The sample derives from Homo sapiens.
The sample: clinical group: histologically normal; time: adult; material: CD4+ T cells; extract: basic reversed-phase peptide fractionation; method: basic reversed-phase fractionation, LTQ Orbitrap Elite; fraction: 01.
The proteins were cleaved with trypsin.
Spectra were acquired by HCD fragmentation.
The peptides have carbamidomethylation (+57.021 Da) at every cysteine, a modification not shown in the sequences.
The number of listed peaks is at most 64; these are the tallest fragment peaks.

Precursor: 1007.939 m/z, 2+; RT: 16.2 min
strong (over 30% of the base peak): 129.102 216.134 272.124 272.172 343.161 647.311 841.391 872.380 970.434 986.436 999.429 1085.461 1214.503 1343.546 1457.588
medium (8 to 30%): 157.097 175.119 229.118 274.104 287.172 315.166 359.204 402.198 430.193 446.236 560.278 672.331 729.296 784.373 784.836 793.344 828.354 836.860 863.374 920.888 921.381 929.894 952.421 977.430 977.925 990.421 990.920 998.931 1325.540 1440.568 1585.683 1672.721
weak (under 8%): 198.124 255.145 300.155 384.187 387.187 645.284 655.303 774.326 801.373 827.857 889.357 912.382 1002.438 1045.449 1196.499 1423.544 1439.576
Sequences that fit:
#1 (carb)-IDASKNEEDEGHSNSSPR 99%
PTMs: carbamylation on the N-terminus | Intensity explained: 87% | Bonds covered: 17 of 17 | Protein's organism: Homo sapiens | Precursor neutral mass: 2013.863 Da
Annotation:
y1 175.119
y2 272.172
y3 359.204
y4 446.236
y5 560.278
y6 647.311
y7 784.373
y8 841.391
y9 970.434
y10 1085.461
y11 1214.503
y12 1343.546
y13 1457.588
y13++ 729.296
y14 1585.683
y14++ 793.344
y15 1672.721
y15++ 836.860
y16++ 872.380
y17++ 929.894
b1 157.097
b2 272.124
b3 343.161
b4 430.193
b6 672.331
b7 801.373
b9 1045.449
b17++ 920.888
y2-NH3 255.145
y9-H2O 952.421
y11-H2O 1196.499
y12-H2O 1325.540
y13-H2O 1439.576
y13-NH3 1440.568
y14-NH3++ 784.836
y15-H2O++ 827.857
y15-NH3++ 828.354
y16-H2O++ 863.374
y17-NH3++ 921.381
b6-NH3 655.303
a1 129.102
a3 315.166
a4 402.198
p-H2O++ 998.931
p-NH3++ 999.429
internal SK-H2O 198.124
internal SK 216.134
internal DAS 274.104
internal ASK 287.172